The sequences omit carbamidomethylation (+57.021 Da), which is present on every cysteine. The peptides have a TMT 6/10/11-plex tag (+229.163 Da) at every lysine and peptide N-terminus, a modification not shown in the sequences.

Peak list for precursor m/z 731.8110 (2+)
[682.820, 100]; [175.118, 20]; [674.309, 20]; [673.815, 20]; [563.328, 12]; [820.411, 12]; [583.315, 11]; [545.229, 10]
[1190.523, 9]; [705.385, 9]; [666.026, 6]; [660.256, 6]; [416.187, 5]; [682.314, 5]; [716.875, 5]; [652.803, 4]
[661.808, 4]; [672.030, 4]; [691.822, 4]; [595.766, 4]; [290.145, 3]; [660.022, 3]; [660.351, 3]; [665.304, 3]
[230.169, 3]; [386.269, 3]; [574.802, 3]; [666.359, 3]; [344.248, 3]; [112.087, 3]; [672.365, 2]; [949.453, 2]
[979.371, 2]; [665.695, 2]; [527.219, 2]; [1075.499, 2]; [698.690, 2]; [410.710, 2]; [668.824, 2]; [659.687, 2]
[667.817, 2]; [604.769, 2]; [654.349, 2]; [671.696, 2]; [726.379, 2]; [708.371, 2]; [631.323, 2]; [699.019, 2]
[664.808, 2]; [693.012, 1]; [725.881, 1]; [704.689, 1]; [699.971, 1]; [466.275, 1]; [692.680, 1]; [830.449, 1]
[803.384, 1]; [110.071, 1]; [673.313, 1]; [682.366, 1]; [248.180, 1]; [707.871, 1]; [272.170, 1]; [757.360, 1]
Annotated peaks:
y1 175.118
y2 290.145
b1 386.269
b4 705.385
b5 820.411
b5^2+ 410.710
b6 949.453
y4-H3PO4 416.187
y5-H3PO4 545.229
y6-H3PO4 660.256
y9-H3PO4 979.371
b5-NH3 803.384
b8-H3PO4 1075.499
b9-H3PO4 1190.523
b9-H3PO4^2+ 595.766
p-H3PO4^2+ 682.820
imm. R-NH3 112.087
intact tag 230.169
Candidates:
1. RFGDDEGS[Phospho]DR, probability 0.99
Modifications: phosphorylation on S8 | Chemical formula: C53[13C]4H89N17[15N]O25P | Monoisotopic mass: 1461.6088 Da | Backbone bonds with an ion: 6 of 9 | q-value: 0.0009 | Protein match: TAF15 RNA polymerase II, TATA box-binding protein (TBP)-associated factor (taf15, A1A5X7) | Taxon: Danio rerio | Observed mass: 1461.607 Da

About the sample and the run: Source organism: Danio rerio. Conditions of this sample: material: liver; extract: IMAC phosphopeptide enrichment; tmt mix: wild type and elovl6 knockout livers. The peptides come from proteins digested with trypsin. The instrument was Q Exactive Plus, and the fragmentation method was HCD.